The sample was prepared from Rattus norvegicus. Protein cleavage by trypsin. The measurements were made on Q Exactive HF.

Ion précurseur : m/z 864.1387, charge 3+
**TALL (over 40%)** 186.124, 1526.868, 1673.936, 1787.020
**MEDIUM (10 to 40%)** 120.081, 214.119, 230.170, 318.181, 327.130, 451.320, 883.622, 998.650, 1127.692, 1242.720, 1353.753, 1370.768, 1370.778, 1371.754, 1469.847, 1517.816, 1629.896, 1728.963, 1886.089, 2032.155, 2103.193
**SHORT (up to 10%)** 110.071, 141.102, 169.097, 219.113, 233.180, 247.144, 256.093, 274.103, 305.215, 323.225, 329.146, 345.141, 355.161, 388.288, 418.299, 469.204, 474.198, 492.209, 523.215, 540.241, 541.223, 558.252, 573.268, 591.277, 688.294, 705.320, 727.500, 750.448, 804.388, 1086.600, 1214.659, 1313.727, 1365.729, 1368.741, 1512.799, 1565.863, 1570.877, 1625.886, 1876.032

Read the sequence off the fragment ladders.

The precursor at m/z 864.1387 with charge 3+ has a neutral mass of 2589.394 Da.

y series, reading in from the C-terminus, initial value water plus a proton (19.018):
y1 451.320: +432.302 = K(+304.21)
y2 883.622: +432.302 = K(+304.21)
y3 998.650: +115.028 = D
y4 1127.692: +129.042 = E
y5 1242.720: +115.028 = D
y6 1370.778: +128.058 = Q
y7 1469.847: +99.069 = V
y8 1526.868: +57.021 = G
y9 1673.936: +147.068 = F
y10 1787.020: +113.084 = L/I
y11 1886.089: +99.069 = V
Last y -> MH+ (whole peptide): 704.31 = a gap of unknown composition

Beginning at a proton (1.007), read the b ions from the N-terminus:
b2 214.119: +213.112 = a gap, perhaps G + R, or N + V
b3 329.146: +115.027 = D
b? 558.252: +229.106 = a gap, perhaps Q + T
b? 705.320: +147.068 = F
b? 804.388: +99.068 = V

Result: <213.112>D<229.106>FVLFGVQDEDK(tmtpro)K(tmtpro), incomplete where a mass is shown. Read L as L or I.

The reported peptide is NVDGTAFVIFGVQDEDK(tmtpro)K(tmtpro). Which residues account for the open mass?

213.112 = NV (calculated 213.111)
229.106 = GTA (calculated 229.106)
Peptide mass: 2589.394 Da (calculated).

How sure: 0.99
Marked peaks: 120.081 -> imm F; 186.124 -> a2; 214.119 -> b2; 219.113 -> internal-AF; 247.144 -> internal-FV; 256.093 -> internal-DGT-H2O; 274.103 -> internal-DGT; 305.215 -> intact tag; 318.181 -> internal-AFV; 329.146 -> b3; 345.141 -> internal-DGTA; 451.320 -> y1; 469.204 -> b5-H2O; 540.241 -> b6-H2O; 541.223 -> b6-NH3; 558.252 -> b6; 688.294 -> b7-NH3; 705.320 -> b7; 804.388 -> b8; 883.622 -> y2; 998.650 -> y3; 1127.692 -> y4; 1242.720 -> y5; 1353.753 -> y6-NH3; 1370.778 -> y6; 1469.847 -> y7; 1526.868 -> y8; 1673.936 -> y9; 1787.020 -> y10; 1886.089 -> y11